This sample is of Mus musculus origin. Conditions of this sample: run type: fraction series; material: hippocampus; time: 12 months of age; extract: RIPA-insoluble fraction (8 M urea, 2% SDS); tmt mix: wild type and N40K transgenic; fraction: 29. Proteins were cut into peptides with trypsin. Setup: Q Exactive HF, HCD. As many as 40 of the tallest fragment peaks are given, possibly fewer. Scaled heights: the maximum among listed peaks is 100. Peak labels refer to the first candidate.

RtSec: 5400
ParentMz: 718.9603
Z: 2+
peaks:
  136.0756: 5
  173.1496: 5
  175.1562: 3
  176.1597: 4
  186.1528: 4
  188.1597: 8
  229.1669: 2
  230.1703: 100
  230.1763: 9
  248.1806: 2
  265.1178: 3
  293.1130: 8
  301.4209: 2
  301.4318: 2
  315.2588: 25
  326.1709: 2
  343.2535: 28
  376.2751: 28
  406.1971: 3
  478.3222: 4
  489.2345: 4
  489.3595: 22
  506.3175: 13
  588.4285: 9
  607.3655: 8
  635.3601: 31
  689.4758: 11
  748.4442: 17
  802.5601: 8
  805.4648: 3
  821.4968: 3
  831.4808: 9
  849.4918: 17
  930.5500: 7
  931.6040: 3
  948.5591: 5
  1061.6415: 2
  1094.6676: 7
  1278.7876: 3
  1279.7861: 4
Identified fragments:
376.2751  y1
489.3595  y2
588.4285  y3
689.4758  y4
802.5601  y5
931.6040  y6
1094.6676  y7
343.2535  b1
506.3175  b2
635.3601  b3
748.4442  b4
849.4918  b5
948.5591  b6
1061.6415  b7
831.4808  b5-H2O
930.5500  b6-H2O
315.2588  a1
478.3222  a2
607.3655  a3
821.4968  a5
265.1178  int(YE-CO)
293.1130  int(YE)
406.1971  int(YEL)
136.0756  immonium Y
230.1703  whole tag
Assignment: (+229.16)-IYELTVLK(+229.16), confident, 99%
PTMs: a TMT 6/10/11-plex tag on the N-terminus and a TMT 6/10/11-plex tag on K8; Formula: C63[13C]8H119N11[15N]2O17; Observed mass: 1435.906 Da; Residues the ladder does not order: none